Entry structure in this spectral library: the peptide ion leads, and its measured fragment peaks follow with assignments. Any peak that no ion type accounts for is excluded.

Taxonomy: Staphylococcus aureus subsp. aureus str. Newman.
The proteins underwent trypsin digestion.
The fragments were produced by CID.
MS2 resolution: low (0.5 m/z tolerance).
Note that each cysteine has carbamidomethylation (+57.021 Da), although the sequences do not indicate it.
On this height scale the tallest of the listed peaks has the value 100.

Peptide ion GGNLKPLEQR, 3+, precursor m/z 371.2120
115.09 5 b2
229.16 8 b3
303.18 16 y2
321.73 28 y5²⁺
333.22 43 y8³⁺
340.62 9 b7²⁺
342.19 9 b4
385.77 39 y6²⁺
414.28 5 y3-H2O
432.28 15 y3
442.30 44 y7²⁺
499.35 100 y8²⁺
642.43 9 y5
Confidence in the match: 0.99

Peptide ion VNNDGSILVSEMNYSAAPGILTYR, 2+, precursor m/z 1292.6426
552.39 10 y4
819.42 100 y7
820.53 25 y7 M+1
890.59 37 y8
891.60 20 y8 M+1
961.62 14 y9
1048.57 22 y10
1049.75 14 y10 M+1
1211.58 7 y11
1325.75 18 y12
1326.80 9 y12 M+1
1456.69 13 y13
1457.81 11 y13 M+1
1585.91 9 y14
1586.97 9 y14 M+1
1606.68 8 b15-NH3
1672.99 51 y15
1673.95 32 y15 M+1
1765.67 22 b17
1772.01 11 y16
1885.05 10 y17
1886.00 8 y17 M+1
Confidence in the match: 0.99

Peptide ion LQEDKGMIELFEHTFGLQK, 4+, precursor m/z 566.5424
225.13 2 b2-NH3
242.15 6 b2
415.73 2 y7²⁺
553.77 11 y9²⁺
557.94 16 b14³⁺
592.34 2 y5
593.44 3 y15³⁺
610.32 11 y10²⁺
632.03 9 y16³⁺
668.93 96 y17-H2O³⁺
674.94 100 y11²⁺ or y17³⁺
717.67 22 b12²⁺ or y18³⁺
731.64 13 y12²⁺
802.29 5 b7
803.43 2 b7 M+1
825.72 4 y14²⁺
Confidence in the match: 0.99